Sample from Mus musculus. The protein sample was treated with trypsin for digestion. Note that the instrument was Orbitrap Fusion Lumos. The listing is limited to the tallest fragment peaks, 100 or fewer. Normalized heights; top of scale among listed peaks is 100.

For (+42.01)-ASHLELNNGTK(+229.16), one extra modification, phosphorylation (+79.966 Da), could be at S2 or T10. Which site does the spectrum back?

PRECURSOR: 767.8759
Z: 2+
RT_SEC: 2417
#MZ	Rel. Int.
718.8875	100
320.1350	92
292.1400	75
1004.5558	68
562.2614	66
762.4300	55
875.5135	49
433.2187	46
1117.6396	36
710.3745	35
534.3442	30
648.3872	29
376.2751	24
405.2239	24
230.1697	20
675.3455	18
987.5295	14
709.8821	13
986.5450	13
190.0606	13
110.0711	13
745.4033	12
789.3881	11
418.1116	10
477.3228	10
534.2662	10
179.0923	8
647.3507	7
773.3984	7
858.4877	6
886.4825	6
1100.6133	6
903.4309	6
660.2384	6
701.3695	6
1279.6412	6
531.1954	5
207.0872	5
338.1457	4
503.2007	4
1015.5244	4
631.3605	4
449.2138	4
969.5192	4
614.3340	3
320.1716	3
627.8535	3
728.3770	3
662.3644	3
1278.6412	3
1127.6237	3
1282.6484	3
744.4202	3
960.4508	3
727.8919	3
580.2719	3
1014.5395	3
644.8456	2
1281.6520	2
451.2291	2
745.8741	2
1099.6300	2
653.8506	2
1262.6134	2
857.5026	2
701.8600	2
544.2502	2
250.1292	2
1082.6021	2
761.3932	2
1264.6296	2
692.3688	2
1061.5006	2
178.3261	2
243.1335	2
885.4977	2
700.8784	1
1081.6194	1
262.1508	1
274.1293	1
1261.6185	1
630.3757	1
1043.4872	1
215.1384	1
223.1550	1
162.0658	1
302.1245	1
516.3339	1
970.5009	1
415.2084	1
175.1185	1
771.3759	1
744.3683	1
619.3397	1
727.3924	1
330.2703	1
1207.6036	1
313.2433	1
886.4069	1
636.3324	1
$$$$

When tested against y5 at 762.4300, y6 at 875.5135 and y7 at 1004.5558, the placement at S2 holds and the placement at T10 does not. The peptide is (+42.01)-AS(+79.97)HLELNNGTK(+229.16); the site is S2.

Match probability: 99%
Fragment matches: 110.0711 is imm H | 215.1384 is int. LE-CO | 230.1697 is whole tag | 243.1335 is int. LE | 320.1350 is b3-H3PO4 | 376.2751 is y1 | 418.1116 is b3 | 433.2187 is b4-H3PO4 | 477.3228 is y2 | 503.2007 is a4 | 516.3339 is y3-H2O | 531.1954 is b4 | 534.3442 is y3 | 562.2614 is b5-H3PO4 | 619.3397 is y9-NH3(2+) | 627.8535 is y9(2+) | 630.3757 is y4-H2O | 631.3605 is y4-NH3 | 648.3872 is y4 | 660.2384 is b5 | 662.3644 is y10-H3PO4(2+) | 675.3455 is b6-H3PO4 | 718.8875 is parent-H3PO4(2+) | 744.4202 is y5-H2O | 745.4033 is y5-NH3 | 762.4300 is y5 | 789.3881 is b7-H3PO4 | 857.5026 is y6-H2O | 858.4877 is y6-NH3 | 875.5135 is y6 | 903.4309 is b8-H3PO4 | 960.4508 is b9-H3PO4 | 986.5450 is y7-H2O | 987.5295 is y7-NH3 | 1004.5558 is y7 | 1061.5006 is b10-H3PO4 | 1099.6300 is y8-H2O | 1100.6133 is y8-NH3 | 1117.6396 is y8